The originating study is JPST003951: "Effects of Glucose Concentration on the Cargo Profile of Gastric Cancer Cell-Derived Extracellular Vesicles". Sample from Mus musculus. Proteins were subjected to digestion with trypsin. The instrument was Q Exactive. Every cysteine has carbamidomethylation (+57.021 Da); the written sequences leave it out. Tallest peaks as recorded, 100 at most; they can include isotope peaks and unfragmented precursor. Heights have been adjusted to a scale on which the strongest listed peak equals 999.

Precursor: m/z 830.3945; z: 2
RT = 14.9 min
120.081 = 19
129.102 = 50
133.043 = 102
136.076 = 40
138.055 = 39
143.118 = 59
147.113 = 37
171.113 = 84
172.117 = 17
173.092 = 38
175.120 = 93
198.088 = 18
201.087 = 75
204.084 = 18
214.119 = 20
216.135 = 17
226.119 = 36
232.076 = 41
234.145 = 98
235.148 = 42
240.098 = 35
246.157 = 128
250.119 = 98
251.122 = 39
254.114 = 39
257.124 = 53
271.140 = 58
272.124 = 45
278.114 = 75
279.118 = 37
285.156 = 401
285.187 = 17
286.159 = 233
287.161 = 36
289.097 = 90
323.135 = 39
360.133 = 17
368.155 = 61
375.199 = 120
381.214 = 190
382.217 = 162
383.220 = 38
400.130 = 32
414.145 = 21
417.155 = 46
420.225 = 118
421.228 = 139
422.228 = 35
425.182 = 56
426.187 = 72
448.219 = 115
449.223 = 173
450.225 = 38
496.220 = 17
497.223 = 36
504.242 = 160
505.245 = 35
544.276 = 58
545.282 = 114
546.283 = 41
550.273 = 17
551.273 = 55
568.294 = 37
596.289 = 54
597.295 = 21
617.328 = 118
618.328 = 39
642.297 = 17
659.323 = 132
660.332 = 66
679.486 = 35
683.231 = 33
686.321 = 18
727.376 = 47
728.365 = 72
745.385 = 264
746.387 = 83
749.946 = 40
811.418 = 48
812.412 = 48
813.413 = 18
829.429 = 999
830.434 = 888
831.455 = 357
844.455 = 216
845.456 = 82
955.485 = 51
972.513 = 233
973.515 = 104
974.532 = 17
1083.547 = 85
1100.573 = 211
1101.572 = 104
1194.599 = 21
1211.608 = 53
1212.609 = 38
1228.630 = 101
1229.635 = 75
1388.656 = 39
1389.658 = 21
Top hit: EAACQQQVQIEEAR
Estimated probability: 99%
Mods: only the fixed ones
Calculated mass: 1658.7682 Da
Mass error: +3.7 ppm
Bond coverage: 12 of 13
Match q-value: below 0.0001
Species: Mus musculus
Observed mass: 1658.774 Da
Marked peaks:
- 175.120: y1+
- 246.157: y2+
- 375.199: y3+
- 504.242: y4+
- 617.328: y5+
- 745.385: y6+
- 844.455: y7+
- 972.513: y8+
- 1100.573: y9+
- 1228.630: y10+
- 1388.656: y11+
- 201.087: b2+
- 272.124: b3+
- 727.376: y6-H2O+
- 728.365: y6-NH3+
- 955.485: y8-NH3+
- 1083.547: y9-NH3+
- 1211.608: y10-NH3+
- 686.321: y11-NH3++
- 254.114: b3-H2O+
- 414.145: b4-H2O+
- 173.092: a2+
- 360.133: internal ACQ
- 417.155: internal CQQ
- 133.043: Imm-C(cam)
- 505.245: y4+ M+1
- 618.328: y5+ M+1
- 746.387: y6+ M+1
- 845.456: y7+ M+1
- 973.515: y8+ M+1
- 1101.572: y9+ M+1
- 1212.609: y10-NH3+ M+1
- 1229.635: y10+ M+1
- 1389.658: y11+ M+1